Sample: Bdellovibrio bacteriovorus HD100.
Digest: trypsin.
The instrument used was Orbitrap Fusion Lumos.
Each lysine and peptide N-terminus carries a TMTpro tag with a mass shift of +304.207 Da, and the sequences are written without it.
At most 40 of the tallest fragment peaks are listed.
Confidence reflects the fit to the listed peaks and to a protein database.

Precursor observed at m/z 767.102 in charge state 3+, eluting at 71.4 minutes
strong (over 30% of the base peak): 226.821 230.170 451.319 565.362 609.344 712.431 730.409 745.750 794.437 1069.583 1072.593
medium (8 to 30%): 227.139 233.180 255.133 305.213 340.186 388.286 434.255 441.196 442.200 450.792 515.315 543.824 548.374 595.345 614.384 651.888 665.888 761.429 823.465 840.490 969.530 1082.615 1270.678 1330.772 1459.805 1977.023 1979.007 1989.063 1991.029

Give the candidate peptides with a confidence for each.
KYEGMLEQFNK, probability 99%

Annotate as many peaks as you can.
[(451.319, "y1"), (565.362, "y2"), (712.431, "y3"), (840.490, "y4"), (969.530, "y5"), (1082.615, "y6"), (1270.678, "y8"), (450.792, "b2 2+"), (515.315, "b3 2+"), (543.824, "b4 2+"), (609.344, "b5 2+"), (1330.772, "b6"), (665.888, "b6 2+"), (1459.805, "b7"), (730.409, "b7 2+"), (794.437, "b8 2+"), (823.465, "y4-NH3"), (761.429, "parent-NH3 3+"), (305.213, "cleaved tag")]